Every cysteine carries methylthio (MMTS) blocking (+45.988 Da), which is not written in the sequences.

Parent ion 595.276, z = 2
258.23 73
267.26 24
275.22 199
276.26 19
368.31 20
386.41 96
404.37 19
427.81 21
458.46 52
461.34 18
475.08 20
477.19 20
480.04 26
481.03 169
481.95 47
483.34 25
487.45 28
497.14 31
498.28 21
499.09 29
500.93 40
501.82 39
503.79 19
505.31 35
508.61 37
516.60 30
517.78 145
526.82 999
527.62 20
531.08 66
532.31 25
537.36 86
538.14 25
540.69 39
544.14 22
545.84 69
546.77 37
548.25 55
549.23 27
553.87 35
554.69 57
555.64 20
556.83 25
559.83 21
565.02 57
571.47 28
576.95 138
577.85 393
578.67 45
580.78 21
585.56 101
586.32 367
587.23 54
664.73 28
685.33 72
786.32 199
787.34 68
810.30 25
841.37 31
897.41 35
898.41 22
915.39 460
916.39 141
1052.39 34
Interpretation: HHETHAQSSR
How sure: almost certain, 99%
Alternative assignments: -
Mods: none; Chemical formula: C47H72N20O17; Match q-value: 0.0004; Stretches of unproven order: A6-Q7, S8-R10
Marked peaks:
* 275.22 = b(2)
* 505.31 = b(4)
* 517.78 = y(9)-H2O 2+
* 526.82 = y(9) 2+
* 548.25 = y(5)
* 586.32 = precursor-H2O 2+
* 786.32 = y(7)
* 787.34 = y(7) 13C
* 841.37 = b(7)
* 897.41 = y(8)-H2O
* 915.39 = y(8)
* 916.39 = y(8) 13C
* 1052.39 = y(9)

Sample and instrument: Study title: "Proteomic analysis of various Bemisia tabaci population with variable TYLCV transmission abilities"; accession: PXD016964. The specimen is from Bemisia tabaci. Sample conditions: material: whole adult insects; medium: cotton seedlings. Protease used: trypsin. These spectra were measured on LTQ Orbitrap Velos. Low-resolution MS/MS; allow 0.5 m/z on fragment masses.